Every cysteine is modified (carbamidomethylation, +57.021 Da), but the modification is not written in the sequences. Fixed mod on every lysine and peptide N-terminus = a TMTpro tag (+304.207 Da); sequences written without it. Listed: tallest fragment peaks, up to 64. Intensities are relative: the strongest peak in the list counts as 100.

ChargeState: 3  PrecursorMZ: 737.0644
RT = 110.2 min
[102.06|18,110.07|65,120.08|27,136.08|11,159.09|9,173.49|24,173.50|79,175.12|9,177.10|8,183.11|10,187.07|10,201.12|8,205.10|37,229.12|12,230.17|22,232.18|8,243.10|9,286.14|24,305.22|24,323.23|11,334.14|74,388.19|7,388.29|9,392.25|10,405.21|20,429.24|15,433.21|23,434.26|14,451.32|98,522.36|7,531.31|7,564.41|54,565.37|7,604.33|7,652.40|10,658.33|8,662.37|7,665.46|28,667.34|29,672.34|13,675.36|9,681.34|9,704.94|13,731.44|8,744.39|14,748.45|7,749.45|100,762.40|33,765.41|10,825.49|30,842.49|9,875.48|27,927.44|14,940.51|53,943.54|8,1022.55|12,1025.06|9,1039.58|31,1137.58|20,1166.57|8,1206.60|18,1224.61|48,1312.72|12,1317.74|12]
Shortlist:
- SPDASIFDSHVPSNK	99%
Formula: C85[13C]14H155N21[15N]4O31; Intensity explained: 40%; Source protein: Zinc finger CCCH domain-containing protein 14 (Zc3h14, Q8BJ05); Position in protein: 85-99; Order not shown by the fragments: P2-D3
Assignments: 451.32 = y1 | 565.37 = y2 | 652.40 = y3 | 749.45 = y4 | 392.25 = b1 | 604.33 = b3 | 675.36 = b4 | 762.40 = b5 | 875.48 = b6 | 1022.55 = b7 | 1137.58 = b8 | 1224.61 = b9 | 681.34 = b10²⁺ | 731.44 = y4-H2O | 744.39 = b5-H2O | 1206.60 = b9-H2O | 672.34 = b10-H2O²⁺ | 110.07 = immonium H | 120.08 = immonium F | 305.22 = tag ion

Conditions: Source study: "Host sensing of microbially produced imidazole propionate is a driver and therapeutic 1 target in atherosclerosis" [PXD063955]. The biological material was derived from Mus musculus. Digestion protease: trypsin. Recorded with HCD fragmentation (instrument: Orbitrap Fusion).